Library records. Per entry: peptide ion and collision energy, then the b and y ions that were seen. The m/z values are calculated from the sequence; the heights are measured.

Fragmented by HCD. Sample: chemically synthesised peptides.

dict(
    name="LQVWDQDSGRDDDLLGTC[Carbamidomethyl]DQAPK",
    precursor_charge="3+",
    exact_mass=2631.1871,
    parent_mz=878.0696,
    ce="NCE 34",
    x=[147.113,242.150,244.166,315.203,341.218,443.261,718.319,874.399,876.388,989.472,1053.456,1146.495,1196.030,1217.583],
    int=[50,100,70,17,15,13,11,14,28,9,12,16,12,9],
    label=["y1","b2","y2","y3","b3","y4","y6","y16 2+","y8","y9","y19 2+","y20 2+","y21 2+","y11"]
)

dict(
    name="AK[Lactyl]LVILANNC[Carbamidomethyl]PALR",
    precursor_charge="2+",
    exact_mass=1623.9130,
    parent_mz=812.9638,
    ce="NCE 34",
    x=[175.119,272.160,288.203,359.240,385.245,456.293,484.313,597.397,710.481],
    int=[19,100,3,1,86,17,24,9,1],
    label=["y1","b2","y2","y3","b3","y4","b4","b5","b6"]
)

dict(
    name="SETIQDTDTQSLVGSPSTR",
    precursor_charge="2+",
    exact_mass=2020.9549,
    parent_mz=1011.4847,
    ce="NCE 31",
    x=[175.119,217.082,276.167,318.130,363.199,431.214,460.251,547.283,559.272,604.305,674.299,703.373,775.347,796.382,816.457,890.374,903.489,991.421,1031.548,1119.480,1132.596,1206.512,1247.623,1319.596,1348.670,1418.665,1463.697,1591.756],
    int=[11,19,3,47,2,9,67,12,4,100,7,37,5,4,15,3,17,2,11,1,23,4,16,1,10,1,33,15],
    label=["y1","b2","y2","b3","y3","b4","y4","y5","b5","y6","b6","y7","b7","y15 2+","y8","b8","y9","b9","y10","b10","y11","b11","y12","b12","y13","b13","y14","y15"]
)

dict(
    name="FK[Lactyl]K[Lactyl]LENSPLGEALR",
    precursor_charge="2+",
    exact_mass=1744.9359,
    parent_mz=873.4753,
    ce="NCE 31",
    x=[175.119,288.203,348.192,359.240,378.224,488.283,545.304,548.308,658.388,661.392,699.883,755.441,786.419,790.435,799.941,842.473,904.477,956.516,991.509,1085.559,1198.643,1201.646,1387.710,1398.759,1458.747],
    int=[49,13,96,28,1,12,24,100,3,10,5,47,3,7,1,35,2,51,6,71,94,1,1,57,1],
    label=["y1","y2","b2","y3","y7 2+","y4","y5","b3","y6","b4","y12 2+","y7","b13 2+","b5","y13 2+","y8","b6","y9","b7","y10","y11","b9","b11","y12","b12"]
)

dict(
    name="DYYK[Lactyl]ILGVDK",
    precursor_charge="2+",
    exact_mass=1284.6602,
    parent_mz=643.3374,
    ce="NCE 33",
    x=[147.113,262.140,279.098,361.208,418.230,422.761,442.161,504.292,531.314,642.277,644.398,755.361,844.514,925.467,1007.577],
    int=[53,62,43,13,92,6,11,16,83,16,100,3,80,3,55],
    label=["y1","y2","b2","y3","y4","y7 2+","b3","y8 2+","y5","b4","y6","b5","y7","b7","y8"]
)